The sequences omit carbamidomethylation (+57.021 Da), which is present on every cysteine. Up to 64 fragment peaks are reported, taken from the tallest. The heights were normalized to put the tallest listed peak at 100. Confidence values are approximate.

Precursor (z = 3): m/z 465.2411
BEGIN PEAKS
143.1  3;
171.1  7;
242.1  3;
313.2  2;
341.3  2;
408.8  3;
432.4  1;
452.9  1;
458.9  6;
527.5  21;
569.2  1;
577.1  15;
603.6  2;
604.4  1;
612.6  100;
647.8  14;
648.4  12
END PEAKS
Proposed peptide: VAAVNGKGQGDYSK
Probability: 0.90
Lower-ranked matches: none found
Formula: C59H96N18O21
Mass error: +1.2 ppm
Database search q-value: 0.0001
Measured neutral mass: 1392.701 Da
Order not shown by the fragments: N5-K14
Matched peaks: 143.1 -> a2, 171.1 -> b2, 242.1 -> b3, 313.2 -> a4, 341.3 -> b4, 408.8 -> y12³⁺, 527.5 -> y10²⁺, 577.1 -> y11²⁺, 612.6 -> y12²⁺, 647.8 -> y13²⁺

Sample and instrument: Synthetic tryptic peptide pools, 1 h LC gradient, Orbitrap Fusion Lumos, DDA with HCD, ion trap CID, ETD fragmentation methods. Recorded for this sample: run type: standard; material: synthetic tryptic peptide pool. Precursor fragmentation: CID. Low-resolution MS/MS; allow 0.5 m/z on fragment masses. Origin: chemical peptide synthesis.